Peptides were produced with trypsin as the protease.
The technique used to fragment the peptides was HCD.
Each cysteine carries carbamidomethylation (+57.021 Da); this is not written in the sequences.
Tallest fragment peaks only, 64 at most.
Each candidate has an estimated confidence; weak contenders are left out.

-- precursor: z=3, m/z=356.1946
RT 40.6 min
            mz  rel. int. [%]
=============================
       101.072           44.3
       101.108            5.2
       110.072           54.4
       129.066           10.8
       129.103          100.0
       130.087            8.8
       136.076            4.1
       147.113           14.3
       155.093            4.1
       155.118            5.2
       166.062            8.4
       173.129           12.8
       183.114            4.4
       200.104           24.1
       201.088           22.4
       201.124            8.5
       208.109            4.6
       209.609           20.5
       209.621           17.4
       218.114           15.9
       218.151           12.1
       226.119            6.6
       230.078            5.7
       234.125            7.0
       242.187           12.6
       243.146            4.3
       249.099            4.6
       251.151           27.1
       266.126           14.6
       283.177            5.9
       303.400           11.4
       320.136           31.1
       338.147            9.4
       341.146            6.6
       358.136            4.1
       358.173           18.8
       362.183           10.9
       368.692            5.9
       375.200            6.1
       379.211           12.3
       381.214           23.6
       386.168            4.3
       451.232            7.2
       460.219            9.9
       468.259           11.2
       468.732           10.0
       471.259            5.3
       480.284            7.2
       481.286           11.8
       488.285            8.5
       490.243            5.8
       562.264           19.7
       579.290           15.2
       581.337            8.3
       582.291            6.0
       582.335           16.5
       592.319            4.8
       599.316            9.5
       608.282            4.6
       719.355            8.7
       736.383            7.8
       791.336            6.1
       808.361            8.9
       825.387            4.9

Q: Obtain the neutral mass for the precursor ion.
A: 1065.562 Da, from (m/z − 1.00728) × 3.

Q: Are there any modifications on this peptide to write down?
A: No modifications to list.

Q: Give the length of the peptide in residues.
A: 9 residues.

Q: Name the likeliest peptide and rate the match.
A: LKNDQIHQA
Reliability: 98%
Also possible: none close

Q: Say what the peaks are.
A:
218.114	y2
468.259	y4
825.387	y7
242.187	b2
471.259	b4
599.316	b5
200.104	y2-H2O
201.088	y2-NH3
338.147	y3-NH3
451.232	y4-NH3
226.119	y4-NH3++
579.290	y5-NH3
808.361	y7-NH3
468.732	y8-NH3++
582.291	b5-NH3
358.136	internal NDQ
358.173	internal KND
379.211	internal QIH
101.072	Imm-Q
101.108	Imm-K
110.072	Imm-H

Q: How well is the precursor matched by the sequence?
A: Error +4.9 ppm vs. calculated m/z 356.1928.

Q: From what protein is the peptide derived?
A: ATP synthase F1 subunit epsilon (CG13551, Q8SYU1), residues 73 to 81 (not unique: other genes encoding it, 1).

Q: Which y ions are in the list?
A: y2, y4 and y7.

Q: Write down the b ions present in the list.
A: b2, b4 and b5.